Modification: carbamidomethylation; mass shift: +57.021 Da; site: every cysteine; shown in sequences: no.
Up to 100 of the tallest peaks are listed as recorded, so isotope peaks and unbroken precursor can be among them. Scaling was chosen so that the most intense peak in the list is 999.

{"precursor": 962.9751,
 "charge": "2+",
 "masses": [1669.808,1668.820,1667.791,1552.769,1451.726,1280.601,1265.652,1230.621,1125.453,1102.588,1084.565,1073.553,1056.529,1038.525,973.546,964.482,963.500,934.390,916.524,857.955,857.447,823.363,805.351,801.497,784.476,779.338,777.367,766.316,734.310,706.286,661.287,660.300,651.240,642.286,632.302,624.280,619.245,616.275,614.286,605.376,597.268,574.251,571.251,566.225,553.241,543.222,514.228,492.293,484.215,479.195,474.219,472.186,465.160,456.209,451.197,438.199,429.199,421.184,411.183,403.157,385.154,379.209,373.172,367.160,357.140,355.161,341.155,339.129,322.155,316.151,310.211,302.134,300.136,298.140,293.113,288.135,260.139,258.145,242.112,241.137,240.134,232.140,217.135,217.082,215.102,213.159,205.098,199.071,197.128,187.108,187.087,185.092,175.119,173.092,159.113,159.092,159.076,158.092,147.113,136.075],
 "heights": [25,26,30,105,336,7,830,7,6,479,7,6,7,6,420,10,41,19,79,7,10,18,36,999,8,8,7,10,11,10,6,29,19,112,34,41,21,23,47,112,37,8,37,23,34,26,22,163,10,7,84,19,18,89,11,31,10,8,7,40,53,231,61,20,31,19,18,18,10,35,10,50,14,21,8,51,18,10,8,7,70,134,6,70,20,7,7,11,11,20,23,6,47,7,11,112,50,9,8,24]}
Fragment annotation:
- 175.119: y(1) +R
- 232.140: y(2) +G
- 379.209: y(3) +F
- 492.293: y(4) +L
- 605.376: y(5) +L
- 801.497: y(7) +PV
- 916.524: y(8) +D
- 973.546: y(9) +G
- 1102.588: y(10) +E
- 1265.652: y(11) +Y
- 1451.726: y(12) +W
- 1552.769: y(13) +T
- 1667.791: y(14) +D
- 159.076: b(2) +AS
- 258.145: b(3) +V
- 373.172: b(4) +D
- 474.219: b(5) +T
- 660.300: b(6) +W
- 823.363: b(7) +Y
- 158.092: y(1)-NH3
- 784.476: y(7)-NH3
- 240.134: b(3)-H2O
- 355.161: b(4)-H2O
- 456.209: b(5)-H2O
- 642.286: b(6)-H2O
- 805.351: b(7)-H2O
- 934.390: b(8)-H2O
- 632.302: a(6)
- 159.113: int. SV-CO
- 187.108: int. SV
- 197.128: int. PV
- 199.071: int. DT-H2O
- 205.098: int. FG
- 213.159: int. VL
- 215.102: int. VD
- 217.082: int. DT
- 260.139: int. TW-CO
- 288.135: int. TW
- 293.113: int. YE
- 298.140: int. VDT-H2O
- 302.134: int. SVD
- 310.211: int. PVL
- 316.151: int. VDT
- 451.197: int. TWY
- 465.160: int. YEGD
- 479.195: int. WYE
- 566.225: int. DTWY
- 136.075: Y immonium
- 159.092: W immonium
- 241.137: b(3)-H2O iso1
Top candidate: ASVDTWYEGDPVLLFGR [99%]
Elemental formula: C89H129N21O27
Calculated monoisotopic mass: 1923.9367 Da
Bonds covered: 14 of 16
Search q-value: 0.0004
Protein match: UPAR/Ly6 domain-containing protein (NEMVEDRAFT_v1g243126, A7S630)
Protein's organism: Nematostella vectensis
Residues the ladder does not order: A1-S2, P11-V12

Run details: organism=Nematostella vectensis. The enzyme used for digestion was trypsin. The spectra were recorded on Q Exactive. Where isotope peaks gave a fragment's charge, it was converted to its singly charged m/z.